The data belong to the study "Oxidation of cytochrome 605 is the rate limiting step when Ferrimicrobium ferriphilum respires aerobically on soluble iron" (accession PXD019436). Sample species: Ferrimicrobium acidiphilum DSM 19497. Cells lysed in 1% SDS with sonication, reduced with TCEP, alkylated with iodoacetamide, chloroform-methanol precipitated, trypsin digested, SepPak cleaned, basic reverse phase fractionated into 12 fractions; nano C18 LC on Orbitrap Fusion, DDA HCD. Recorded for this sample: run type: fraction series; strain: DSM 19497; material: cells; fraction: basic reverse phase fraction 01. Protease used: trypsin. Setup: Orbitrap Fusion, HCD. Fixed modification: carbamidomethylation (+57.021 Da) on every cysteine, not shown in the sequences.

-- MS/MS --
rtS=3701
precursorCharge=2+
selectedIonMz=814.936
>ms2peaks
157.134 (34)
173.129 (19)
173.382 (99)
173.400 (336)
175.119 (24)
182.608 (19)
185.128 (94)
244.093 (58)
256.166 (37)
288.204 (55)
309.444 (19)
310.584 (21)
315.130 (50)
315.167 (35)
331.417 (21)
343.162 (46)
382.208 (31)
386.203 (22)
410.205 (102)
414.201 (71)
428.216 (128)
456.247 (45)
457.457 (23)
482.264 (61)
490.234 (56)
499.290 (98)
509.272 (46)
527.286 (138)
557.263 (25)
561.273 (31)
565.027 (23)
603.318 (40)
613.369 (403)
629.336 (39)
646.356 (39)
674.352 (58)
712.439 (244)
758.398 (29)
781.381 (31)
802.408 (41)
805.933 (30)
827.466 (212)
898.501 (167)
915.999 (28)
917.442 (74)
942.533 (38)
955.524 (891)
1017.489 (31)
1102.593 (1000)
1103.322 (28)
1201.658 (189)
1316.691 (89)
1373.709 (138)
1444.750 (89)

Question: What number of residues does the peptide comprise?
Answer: Its length is 16 residues.

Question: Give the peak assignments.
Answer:
1102.593,y10+
955.524,y9+
613.369,y5+
712.439,y6+
827.466,y7+
1201.658,y11+
898.501,y8+
527.286,b6+
1373.709,y13+
428.216,b5+
410.205,b5-H2O+
499.290,y4-NH3+
185.128,b2+
1444.750,y14+
1316.691,y12+
917.442,b10+
244.093,int(AGD)
674.352,b7+
288.204,y2+
315.130,int(AAGD)
343.162,int(AGDV)
509.272,b6-H2O+
802.408,b9+
646.356,a7+
256.166,b3+
157.134,a2+
805.933,precursor-H2O++
758.398,y15++
175.119,y1+

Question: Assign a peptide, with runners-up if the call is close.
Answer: LAAGDVFGADVPVELR
Confidence: very strong
Also possible: none in contention